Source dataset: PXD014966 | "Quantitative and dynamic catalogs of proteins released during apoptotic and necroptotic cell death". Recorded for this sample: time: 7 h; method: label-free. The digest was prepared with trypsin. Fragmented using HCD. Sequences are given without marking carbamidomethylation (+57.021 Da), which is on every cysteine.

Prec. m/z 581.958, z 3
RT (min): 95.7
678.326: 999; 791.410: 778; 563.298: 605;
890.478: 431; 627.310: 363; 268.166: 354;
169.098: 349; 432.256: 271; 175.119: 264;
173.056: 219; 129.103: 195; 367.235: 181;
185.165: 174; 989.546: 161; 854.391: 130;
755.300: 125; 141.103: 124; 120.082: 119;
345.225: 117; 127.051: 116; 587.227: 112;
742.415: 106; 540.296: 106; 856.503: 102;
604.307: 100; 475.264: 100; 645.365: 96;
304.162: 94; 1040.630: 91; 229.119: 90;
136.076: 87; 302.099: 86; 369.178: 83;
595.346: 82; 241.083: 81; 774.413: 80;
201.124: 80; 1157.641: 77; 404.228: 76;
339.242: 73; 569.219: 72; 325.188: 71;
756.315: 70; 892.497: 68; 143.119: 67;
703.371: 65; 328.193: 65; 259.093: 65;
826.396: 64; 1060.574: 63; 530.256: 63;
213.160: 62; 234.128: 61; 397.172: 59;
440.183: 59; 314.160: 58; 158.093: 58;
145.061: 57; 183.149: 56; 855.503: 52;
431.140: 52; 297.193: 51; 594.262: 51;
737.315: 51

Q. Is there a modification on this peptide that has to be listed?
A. None.

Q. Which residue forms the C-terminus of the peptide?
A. R (arginine).

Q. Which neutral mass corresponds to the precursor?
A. Take the m/z, subtract 1.00728, multiply what remains by 3, and you get 1742.852 Da.

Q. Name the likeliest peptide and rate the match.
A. GDEEGVPAVVIDMSGLR (confident)

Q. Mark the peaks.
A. [(175.119, "y(1)"), (345.225, "y(3)"), (432.256, "y(4)"), (563.298, "y(5)"), (678.326, "y(6)"), (791.410, "y(7)"), (890.478, "y(8)"), (989.546, "y(9)"), (1157.641, "y(11)"), (173.056, "b(2)"), (302.099, "b(3)"), (431.140, "b(4)"), (587.227, "b(6)"), (854.391, "b(9)"), (158.093, "y(1)-NH3"), (569.219, "b(6)-H2O"), (737.315, "b(8)-H2O"), (145.061, "a(2)"), (826.396, "a(9)"), (141.103, "internal-PA-CO"), (169.098, "internal-PA"), (185.165, "internal-VI-CO"), (201.124, "internal-ID-CO"), (213.160, "internal-VI"), (229.119, "internal-ID"), (241.083, "internal-EE-H2O"), (259.093, "internal-EE"), (268.166, "internal-VPA"), (325.188, "internal-GVPA"), (367.235, "internal-VPAV"), (595.346, "internal-PAVVID")]
Probable second peptide in the scan: RLTLEELLAVEAGATR (3+, m/z 581.33): y(4) 404.228, y(5) 475.264, y(6) 604.307, y(7) 703.371, b(6) 742.415, y(8) 774.413